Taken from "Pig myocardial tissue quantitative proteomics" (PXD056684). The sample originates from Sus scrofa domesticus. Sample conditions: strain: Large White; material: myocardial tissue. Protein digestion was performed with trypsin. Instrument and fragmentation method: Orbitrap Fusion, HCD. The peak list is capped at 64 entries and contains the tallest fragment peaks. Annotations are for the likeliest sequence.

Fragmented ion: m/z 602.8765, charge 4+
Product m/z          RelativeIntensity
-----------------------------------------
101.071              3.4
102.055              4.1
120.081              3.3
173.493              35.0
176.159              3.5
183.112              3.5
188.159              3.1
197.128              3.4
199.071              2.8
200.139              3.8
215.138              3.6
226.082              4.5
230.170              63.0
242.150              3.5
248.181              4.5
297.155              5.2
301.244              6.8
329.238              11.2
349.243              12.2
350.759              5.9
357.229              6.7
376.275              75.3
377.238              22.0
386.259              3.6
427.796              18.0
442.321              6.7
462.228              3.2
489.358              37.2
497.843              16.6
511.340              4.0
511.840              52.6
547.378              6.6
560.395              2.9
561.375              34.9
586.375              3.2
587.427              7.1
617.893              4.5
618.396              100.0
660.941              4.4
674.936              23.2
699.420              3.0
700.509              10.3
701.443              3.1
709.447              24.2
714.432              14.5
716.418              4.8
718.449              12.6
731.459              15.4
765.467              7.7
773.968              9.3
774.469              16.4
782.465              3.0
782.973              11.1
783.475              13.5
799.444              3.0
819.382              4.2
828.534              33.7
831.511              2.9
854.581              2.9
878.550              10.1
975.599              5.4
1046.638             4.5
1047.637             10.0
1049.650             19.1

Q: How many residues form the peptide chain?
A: 16 residues.

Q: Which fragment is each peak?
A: {"376.275": "y1 +K(+229.16)", "489.358": "y2 +I", "731.459": "y4 +QN", "587.427": "b1 +(+229.16)-K(+229.16)", "700.509": "b2 +L", "350.759": "b2++", "854.581": "b4 +PG", "427.796": "b4++", "511.840": "b6++ +PA", "561.375": "b7++ +V", "618.396": "b8++ +N", "674.936": "b9++ +L", "718.449": "b10++ +S", "782.973": "b11++ +E", "586.375": "y3-NH3", "714.432": "y4-NH3", "709.447": "b10-H2O++", "773.968": "b11-H2O++", "774.469": "b11-NH3++", "242.150": "internal IQ", "101.071": "immonium Q", "102.055": "immonium E", "230.170": "whole tag", "783.475": "b11++ iso1"}

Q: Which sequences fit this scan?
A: (+229.16)-K(+229.16)LPGPAVNLSEIQNIK(+229.16) [very high]

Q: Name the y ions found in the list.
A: y1, y2 and y4.